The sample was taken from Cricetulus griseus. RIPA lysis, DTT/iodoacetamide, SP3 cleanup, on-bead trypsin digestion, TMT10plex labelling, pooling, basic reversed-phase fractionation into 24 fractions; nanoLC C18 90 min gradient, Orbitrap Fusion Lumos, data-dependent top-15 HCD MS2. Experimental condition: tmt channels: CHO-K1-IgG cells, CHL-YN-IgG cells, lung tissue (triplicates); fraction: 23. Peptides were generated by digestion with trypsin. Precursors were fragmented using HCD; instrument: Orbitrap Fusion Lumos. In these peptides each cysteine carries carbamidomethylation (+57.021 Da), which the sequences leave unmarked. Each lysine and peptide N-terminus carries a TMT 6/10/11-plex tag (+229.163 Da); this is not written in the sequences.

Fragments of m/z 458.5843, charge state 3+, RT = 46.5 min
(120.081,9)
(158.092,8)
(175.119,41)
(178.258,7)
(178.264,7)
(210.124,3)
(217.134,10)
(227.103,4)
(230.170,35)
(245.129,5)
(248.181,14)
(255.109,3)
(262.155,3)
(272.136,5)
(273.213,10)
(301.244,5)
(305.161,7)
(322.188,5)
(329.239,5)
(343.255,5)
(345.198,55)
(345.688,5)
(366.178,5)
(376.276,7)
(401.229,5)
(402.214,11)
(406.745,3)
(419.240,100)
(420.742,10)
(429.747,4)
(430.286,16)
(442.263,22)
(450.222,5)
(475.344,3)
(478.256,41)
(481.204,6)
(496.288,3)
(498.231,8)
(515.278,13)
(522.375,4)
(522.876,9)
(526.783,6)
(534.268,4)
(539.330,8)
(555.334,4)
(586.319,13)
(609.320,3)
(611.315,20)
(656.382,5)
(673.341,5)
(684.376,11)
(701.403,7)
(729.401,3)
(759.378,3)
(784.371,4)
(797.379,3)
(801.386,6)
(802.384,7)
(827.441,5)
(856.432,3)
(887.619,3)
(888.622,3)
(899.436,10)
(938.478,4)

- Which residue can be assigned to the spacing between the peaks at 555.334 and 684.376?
  The distance between the peaks is 129.042, which fits the residue mass of glutamate (E), 129.043.

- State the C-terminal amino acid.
  R = arginine.

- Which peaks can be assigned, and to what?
  120.081 = Imm-F, 158.092 = y1-NH3, 175.119 = y1, 210.124 = y3++, 217.134 = int. PF-CO, 227.103 = int. PE, 230.170 = cleaved tag, 245.129 = int. PF, 272.136 = int. RD, 305.161 = y2-NH3, 322.188 = y2, 345.198 = b1, 345.688 = y5++, 401.229 = y3-H2O, 402.214 = y3-NH3, 419.240 = y3, 420.742 = b5++, 430.286 = a2, 450.222 = y7-NH3++, 478.256 = b6++, 496.288 = int. LPER, 498.231 = int. PERD, 515.278 = y8++, 526.783 = b7++, 534.268 = y4, 555.334 = b3, 656.382 = a4, 673.341 = y5-NH3, 684.376 = b4, 802.384 = y6-NH3, 899.436 = y7-NH3, 938.478 = b6-NH3

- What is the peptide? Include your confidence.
  #1 DLPERDPFR (secure)

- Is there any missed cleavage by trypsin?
  Cleavage did not occur after R5; the total is 1.

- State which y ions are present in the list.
  y1, y2, y3, y4, y5 and y8.

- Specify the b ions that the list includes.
  b1, b3, b4, b5, b6 and b7.

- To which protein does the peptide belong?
  U3 small nucleolar ribonucleoprotein protein IMP3 (Imp3, G3H0E6), residues 64 to 72.